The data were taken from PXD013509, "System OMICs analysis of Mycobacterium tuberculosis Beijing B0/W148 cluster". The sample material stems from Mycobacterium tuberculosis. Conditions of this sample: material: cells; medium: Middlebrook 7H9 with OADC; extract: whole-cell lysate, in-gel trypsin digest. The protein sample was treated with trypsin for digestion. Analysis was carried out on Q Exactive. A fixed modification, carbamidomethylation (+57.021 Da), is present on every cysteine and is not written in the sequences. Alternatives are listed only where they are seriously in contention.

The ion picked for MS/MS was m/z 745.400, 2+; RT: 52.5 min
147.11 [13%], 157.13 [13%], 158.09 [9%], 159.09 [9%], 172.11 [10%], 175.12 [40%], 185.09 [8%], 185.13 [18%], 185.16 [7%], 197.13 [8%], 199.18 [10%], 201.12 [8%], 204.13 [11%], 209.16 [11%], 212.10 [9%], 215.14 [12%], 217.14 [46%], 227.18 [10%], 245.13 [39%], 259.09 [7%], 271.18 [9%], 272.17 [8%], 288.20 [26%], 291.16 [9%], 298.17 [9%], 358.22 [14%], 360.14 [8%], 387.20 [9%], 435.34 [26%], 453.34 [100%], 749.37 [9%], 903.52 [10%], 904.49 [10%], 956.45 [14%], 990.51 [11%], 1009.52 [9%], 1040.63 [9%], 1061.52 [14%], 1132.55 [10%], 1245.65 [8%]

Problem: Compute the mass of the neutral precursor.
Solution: 1488.785 Da [(m/z − 1.00728) × 2].

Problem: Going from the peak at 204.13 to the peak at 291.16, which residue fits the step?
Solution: Observed 87.03, residue mass 87.03, matched to serine (S).

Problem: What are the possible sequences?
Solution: MLLAAIQTEEVSGK [99%]

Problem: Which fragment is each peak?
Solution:
147.11 y(1)
204.13 y(2)
217.14 a(2)
245.13 b(2)
291.16 y(3)
358.22 b(3)
360.14 int(TEE)
749.37 y(7)
990.51 y(9)
1245.65 y(12)